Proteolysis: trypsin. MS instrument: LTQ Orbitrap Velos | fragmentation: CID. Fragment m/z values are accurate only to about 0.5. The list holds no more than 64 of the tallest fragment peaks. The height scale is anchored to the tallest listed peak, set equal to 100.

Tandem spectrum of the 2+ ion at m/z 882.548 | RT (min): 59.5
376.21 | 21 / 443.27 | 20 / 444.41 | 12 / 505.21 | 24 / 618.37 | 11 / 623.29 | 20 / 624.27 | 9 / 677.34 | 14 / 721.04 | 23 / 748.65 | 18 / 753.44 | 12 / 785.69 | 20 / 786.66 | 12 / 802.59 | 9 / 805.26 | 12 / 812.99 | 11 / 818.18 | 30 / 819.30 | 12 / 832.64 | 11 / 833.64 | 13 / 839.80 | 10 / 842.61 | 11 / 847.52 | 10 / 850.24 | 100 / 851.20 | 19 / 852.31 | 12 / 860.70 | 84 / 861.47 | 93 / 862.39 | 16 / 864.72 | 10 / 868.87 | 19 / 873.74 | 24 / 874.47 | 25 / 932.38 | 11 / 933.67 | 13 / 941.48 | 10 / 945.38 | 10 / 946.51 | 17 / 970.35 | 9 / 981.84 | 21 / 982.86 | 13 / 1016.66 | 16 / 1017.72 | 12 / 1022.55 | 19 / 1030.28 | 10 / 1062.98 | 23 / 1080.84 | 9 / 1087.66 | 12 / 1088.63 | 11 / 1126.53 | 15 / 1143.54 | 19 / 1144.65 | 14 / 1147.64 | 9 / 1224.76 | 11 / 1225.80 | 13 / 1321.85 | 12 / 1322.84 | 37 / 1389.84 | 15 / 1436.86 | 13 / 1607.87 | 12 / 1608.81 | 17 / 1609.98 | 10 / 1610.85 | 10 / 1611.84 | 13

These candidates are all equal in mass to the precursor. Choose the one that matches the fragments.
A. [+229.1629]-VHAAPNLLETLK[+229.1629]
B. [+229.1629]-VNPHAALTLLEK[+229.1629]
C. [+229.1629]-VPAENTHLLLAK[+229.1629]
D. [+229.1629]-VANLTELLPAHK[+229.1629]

Option B.

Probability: 99%
Explained peaks: 376.21 -> y1, 443.27 -> b2, 505.21 -> y2, 618.37 -> y3, 677.34 -> b4, 748.65 -> b5, 832.64 -> y5, 873.74 -> p-H2O++, 932.38 -> b7, 1016.66 -> y7, 1017.72 -> y7 isotope, 1087.66 -> y8, 1224.76 -> y9, 1321.85 -> y10